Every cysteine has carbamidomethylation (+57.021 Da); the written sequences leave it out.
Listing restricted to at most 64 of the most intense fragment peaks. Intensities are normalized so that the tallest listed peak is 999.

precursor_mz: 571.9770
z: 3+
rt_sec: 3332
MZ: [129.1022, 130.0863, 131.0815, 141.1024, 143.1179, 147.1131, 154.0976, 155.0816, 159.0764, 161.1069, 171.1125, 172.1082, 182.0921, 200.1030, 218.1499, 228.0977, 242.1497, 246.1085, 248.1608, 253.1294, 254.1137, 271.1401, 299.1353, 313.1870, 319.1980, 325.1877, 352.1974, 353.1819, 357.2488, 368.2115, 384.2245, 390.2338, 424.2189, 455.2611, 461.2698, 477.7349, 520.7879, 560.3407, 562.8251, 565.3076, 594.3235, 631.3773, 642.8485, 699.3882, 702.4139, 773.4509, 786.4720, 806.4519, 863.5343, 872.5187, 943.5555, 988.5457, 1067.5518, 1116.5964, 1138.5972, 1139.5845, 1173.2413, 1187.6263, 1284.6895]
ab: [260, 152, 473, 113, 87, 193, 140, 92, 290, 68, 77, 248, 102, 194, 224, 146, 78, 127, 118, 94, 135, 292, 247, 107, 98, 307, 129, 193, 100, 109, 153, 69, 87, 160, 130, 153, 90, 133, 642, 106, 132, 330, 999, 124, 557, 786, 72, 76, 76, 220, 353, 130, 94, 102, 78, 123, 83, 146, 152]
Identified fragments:
y(1) +K 147.1131
y(2) +A 218.1499
y(7) 786.4720
y(9) +DS 988.5457
y(10) +Q 1116.5964
y(11) +A 1187.6263
y(11)++ 594.3235
y(12) +P 1284.6895
y(12)++ 642.8485
y(13)++ +L 699.3882
b(2) +SA 159.0764
b(3) +S 246.1085
y(1)-H2O 129.1022
y(1)-NH3 130.0863
b(3)-H2O 228.0977
b(4)-H2O 299.1353
a(2) 131.0815
Candidates:
  SASALPAQDSVREAIAK, probability 99%
Chemical formula: C72H124N22O26
Bonds covered: 10 of 16
Organism: Trichoplusia ni
Precursor neutral mass: 1712.909 Da
Order taken from the database: S1-A2, D9-S10, V11-I15

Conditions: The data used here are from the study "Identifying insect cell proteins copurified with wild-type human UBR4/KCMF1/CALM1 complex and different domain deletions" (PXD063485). Material from Trichoplusia ni was analysed. The sample: strain: High Five cells; material: purified recombinant human UBR4/KCMF1/CALM1 complex with copurified insect proteins; extract: HisTrap affinity and size-exclusion purification. The digest was prepared with trypsin. These are HCD spectra acquired on Orbitrap Exploris 480.